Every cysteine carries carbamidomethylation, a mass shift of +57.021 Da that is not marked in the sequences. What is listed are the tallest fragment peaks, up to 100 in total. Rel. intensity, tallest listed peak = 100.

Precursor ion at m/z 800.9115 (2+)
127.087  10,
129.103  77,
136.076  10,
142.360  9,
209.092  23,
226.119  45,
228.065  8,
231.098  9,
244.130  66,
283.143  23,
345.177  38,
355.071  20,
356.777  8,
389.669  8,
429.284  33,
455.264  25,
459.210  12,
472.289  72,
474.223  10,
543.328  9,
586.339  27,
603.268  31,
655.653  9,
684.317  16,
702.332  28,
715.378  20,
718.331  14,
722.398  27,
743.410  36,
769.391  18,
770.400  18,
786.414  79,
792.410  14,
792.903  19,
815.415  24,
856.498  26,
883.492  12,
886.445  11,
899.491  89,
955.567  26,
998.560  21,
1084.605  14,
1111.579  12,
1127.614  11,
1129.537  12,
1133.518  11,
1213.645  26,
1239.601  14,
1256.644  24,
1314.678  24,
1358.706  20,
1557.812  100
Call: DKTEEVIAENPGK(carb)K
Est. probability: 90%
Modifications: carbamylation on K13
Calculated mass: 1599.8104 Da
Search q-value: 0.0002
Ions assigned:
| m/z | ion |
|---|---|
| 129.103 | y(1)-H2O |
| 226.119 | b(2)-H2O |
| 231.098 | int. TE |
| 244.130 | b(2) |
| 345.177 | b(3) |
| 455.264 | y(4)-NH3 |
| 459.210 | int. TEEV |
| 472.289 | y(4) |
| 474.223 | b(4) |
| 586.339 | y(5) |
| 603.268 | b(5) |
| 684.317 | b(6)-H2O |
| 702.332 | b(6) |
| 715.378 | y(6) |
| 743.410 | y(13) 2+ |
| 769.391 | y(7)-NH3 |
| 786.414 | y(7) |
| 792.410 | precursor-NH3 2+ |
| 815.415 | b(7) |
| 886.445 | b(8) |
| 899.491 | y(8) |
| 998.560 | y(9) |
| 1127.614 | y(10) |
| 1129.537 | b(10) |
| 1239.601 | y(11)-NH3 |
| 1256.644 | y(11) |

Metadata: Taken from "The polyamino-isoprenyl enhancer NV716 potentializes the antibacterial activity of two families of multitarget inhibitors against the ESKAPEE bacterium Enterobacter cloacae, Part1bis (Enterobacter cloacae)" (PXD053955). Organism: Enterobacter cloacae. Peptides were produced with trypsin as the protease. Mass spectrometer: Q Exactive Plus. The peak lists were processed by MaxQuant, which moves fragments of known charge to their 1+ m/z.